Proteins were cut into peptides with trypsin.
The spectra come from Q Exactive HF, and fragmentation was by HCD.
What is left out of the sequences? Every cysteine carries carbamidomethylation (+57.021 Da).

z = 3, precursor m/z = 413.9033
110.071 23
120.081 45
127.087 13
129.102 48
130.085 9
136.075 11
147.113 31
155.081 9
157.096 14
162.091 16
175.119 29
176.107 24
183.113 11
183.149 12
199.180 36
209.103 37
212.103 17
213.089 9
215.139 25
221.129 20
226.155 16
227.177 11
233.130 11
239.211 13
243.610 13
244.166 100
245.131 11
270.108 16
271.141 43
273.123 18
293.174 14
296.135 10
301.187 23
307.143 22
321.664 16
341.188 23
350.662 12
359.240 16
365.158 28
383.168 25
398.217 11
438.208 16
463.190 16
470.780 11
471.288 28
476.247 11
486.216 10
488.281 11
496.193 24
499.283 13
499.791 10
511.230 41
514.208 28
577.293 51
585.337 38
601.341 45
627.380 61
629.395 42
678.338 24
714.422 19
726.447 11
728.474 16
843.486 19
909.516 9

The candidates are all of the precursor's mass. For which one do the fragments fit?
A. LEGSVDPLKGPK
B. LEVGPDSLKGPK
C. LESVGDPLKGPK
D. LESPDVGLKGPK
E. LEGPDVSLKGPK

The answer is E. Matched b and y fragment ions: 5 for A, 5 for B, 4 for C, 4 for D and 8 for E.

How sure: 0.99
Peak annotations:
m/z 244.166: y2
m/z 129.102: y1-18
m/z 629.395: y6
m/z 147.113: y1
m/z 215.139: a2
m/z 301.187: y3
m/z 843.486: y8
m/z 226.155: y2-18
m/z 728.474: y7
m/z 499.283: y10^2+
m/z 470.780: y9^2+
m/z 130.085: y1-17
Another precursor seems to contribute: AHSSMVGVNLPK [z=3] - b2 209.103, b3 296.135, b4 383.168, b5 514.208, y6 627.380, y7 726.447